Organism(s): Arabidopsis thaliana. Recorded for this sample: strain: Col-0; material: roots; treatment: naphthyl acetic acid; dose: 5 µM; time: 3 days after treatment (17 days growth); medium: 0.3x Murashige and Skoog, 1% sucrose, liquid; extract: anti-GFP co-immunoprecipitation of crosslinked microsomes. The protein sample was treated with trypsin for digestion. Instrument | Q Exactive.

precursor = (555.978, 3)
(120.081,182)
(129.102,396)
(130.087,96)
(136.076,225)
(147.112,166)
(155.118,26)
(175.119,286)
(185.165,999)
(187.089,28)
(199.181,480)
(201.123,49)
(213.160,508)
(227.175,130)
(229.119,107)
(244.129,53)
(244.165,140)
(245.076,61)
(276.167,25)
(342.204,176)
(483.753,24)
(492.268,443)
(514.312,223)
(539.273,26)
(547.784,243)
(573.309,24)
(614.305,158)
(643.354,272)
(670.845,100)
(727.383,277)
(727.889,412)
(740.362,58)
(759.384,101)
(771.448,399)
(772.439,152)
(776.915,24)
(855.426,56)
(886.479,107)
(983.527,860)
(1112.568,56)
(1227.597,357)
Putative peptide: IVLIDEPDKENRPK, confident, 99%
Modified residues: none
Chemical formula: C73H124N20O24
Monoisotopic mass: 1664.9097 Da
Bonds covered: 12 of 13
Fragment ions: 129.10 y1-H2O, 130.09 y1-NH3, 147.11 y1, 185.17 a2, 199.18 internal LI-CO, 201.12 internal ID-CO, 213.16 b2, 227.18 internal LI, 229.12 internal ID, 244.13 internal DK, 244.17 y2, 245.08 internal DE, 342.20 internal LID, 483.75 y8-NH3(2+), 492.27 y8(2+), 514.31 y4, 547.78 y9-H2O(2+), 614.31 y10(2+), 643.35 y5, 670.85 y11(2+), 727.38 y12(2+), 727.89 y12(2+) 13C, 771.45 y6, 776.92 y13(2+), 886.48 y7, 983.53 y8, 1112.57 y9, 1227.60 y10